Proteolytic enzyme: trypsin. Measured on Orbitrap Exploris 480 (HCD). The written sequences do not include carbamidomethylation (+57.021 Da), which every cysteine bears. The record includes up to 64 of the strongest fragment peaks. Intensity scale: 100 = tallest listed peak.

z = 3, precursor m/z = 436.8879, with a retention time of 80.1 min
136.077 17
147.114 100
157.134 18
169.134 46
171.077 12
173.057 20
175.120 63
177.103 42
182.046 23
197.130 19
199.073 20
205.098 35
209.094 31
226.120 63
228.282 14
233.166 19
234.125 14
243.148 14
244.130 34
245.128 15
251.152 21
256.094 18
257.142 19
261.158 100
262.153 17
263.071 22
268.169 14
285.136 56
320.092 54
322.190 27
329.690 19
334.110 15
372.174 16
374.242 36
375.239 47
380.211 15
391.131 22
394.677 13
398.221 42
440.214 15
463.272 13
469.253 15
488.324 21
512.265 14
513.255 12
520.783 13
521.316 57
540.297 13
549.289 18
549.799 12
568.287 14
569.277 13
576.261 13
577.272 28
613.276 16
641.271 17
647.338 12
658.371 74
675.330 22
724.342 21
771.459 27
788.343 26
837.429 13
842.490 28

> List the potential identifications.
FGDM(ox)ALHFLNK
Confidence in the match: 0.99

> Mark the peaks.
y1 147.114 | y2 261.158 | y3 374.242 | y4 521.316 | y5 658.371 | y5++ 329.690 | y6 771.459 | y7 842.490 | b2 205.098 | b7 788.343 | b7++ 394.677 | y2-H2O 243.148 | y2-NH3 244.130 | b7-CH4SO 724.342 | a2 177.103 | int GDM(ox) 320.092 | int ALH 322.190 | int DM(ox)A 334.110 | int GDM(ox)A 391.131 | int LHF 398.221 | int HFLN 512.265

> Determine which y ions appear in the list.
y1, y2, y3, y4, y5, y6 and y7.